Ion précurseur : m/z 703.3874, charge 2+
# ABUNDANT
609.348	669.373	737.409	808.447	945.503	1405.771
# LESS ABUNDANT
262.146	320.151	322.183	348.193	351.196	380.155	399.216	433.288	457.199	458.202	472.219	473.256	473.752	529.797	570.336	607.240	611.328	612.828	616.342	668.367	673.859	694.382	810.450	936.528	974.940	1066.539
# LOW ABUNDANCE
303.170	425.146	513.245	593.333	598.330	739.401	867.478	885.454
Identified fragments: y2 at 262.146; b3 at 348.193; y3 at 399.216; y8²⁺ at 473.256; y9²⁺ at 529.797; b5 at 598.330; y5 at 609.348; y10²⁺ at 611.328; b11²⁺ at 616.342; b6 at 669.373; precursor-H2O²⁺ at 694.382; y6 at 737.409; y7 at 808.447; y8 at 945.503; precursor at 1405.771
Hits:
1) ALYIHAQPLHSR (0.99)
Theoretical neutral mass: 1404.7626 Da; Error: -1.7 ppm; Backbone bonds with an ion: 9 of 11; Protein: Caspase recruitment domain-containing protein 19 (CARD19, Q96LW7); Protein positions: 83-94; Species: Homo sapiens; Observed mass: 1404.760 Da; Residues the ladder does not order: A1-L2, P8-L9

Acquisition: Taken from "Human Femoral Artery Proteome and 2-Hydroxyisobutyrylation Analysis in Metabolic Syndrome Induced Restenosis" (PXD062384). Sample source (organism): Homo sapiens. Digestion was done with trypsin. Spectra were acquired on timsTOF Pro. Where isotope peaks gave a fragment's charge, it was converted to its singly charged m/z.